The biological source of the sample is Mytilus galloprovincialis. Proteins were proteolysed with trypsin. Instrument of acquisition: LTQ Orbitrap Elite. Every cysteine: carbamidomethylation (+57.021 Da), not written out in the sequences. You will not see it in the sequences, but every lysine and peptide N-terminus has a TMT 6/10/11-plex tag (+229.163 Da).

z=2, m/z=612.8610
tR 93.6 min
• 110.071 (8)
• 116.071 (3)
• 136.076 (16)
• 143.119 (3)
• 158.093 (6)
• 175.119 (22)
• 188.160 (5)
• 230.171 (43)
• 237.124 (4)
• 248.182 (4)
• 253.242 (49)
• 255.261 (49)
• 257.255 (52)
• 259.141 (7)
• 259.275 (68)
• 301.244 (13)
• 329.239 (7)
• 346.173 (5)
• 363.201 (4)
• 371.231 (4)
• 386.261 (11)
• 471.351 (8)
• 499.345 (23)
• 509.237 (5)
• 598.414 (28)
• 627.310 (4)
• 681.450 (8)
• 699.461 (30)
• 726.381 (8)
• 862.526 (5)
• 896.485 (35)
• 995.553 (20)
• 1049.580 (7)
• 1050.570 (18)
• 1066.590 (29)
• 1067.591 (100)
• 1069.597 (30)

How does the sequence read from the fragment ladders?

Given a precursor m/z of 612.8610 and a charge of 2+, the neutral mass equals 1223.707 Da.

Here is the y series, read from the C-terminus and starting from water plus a proton (19.018):
y1 175.119: +156.101 = R
y3 363.201: +188.082 = a gap that could be S + T
y5 627.310: +264.109 = a gap that could be T + Y
y6 726.381: +99.071 = V
y8 896.485: +170.104 = a gap that could be A + V, or G + L/I
Intact peptide (MH+) less the final y ion: 328.23 = V with the terminal +229.16

Beginning at a proton (1.007), read the b ions from the N-terminus:
b1 329.239: +328.232 = V with the terminal +229.16
b2 386.261: +57.022 = G
b3 499.345: +113.084 = L/I
b4 598.414: +99.069 = V
b5 699.461: +101.047 = T
b6 862.526: +163.065 = Y
Delta (MH+ - H2O - last b): 344.18 = a stretch that the mass alone does not identify

From these steps alone: VGLVTY(188.082 Da)R. L stands for leucine or isoleucine, which have the same mass.

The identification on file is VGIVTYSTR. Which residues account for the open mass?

188.082: ST, 188.080 by calculation
Peptide mass: 1223.708 Da (calculated).

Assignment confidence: near certain
Fragment annotation: 136.076 (imm Y) | 158.093 (y1-17) | 175.119 (y1) | 230.171 (whole tag) | 259.141 (y2-17) | 301.244 (a1) | 329.239 (b1) | 346.173 (y3-17) | 363.201 (y3) | 371.231 (GIVT internal) | 386.261 (b2) | 471.351 (a3) | 499.345 (b3) | 509.237 (y4-17) | 598.414 (b4) | 627.310 (y5) | 681.450 (b5-18) | 699.461 (b5) | 726.381 (y6) | 862.526 (b6) | 896.485 (y8)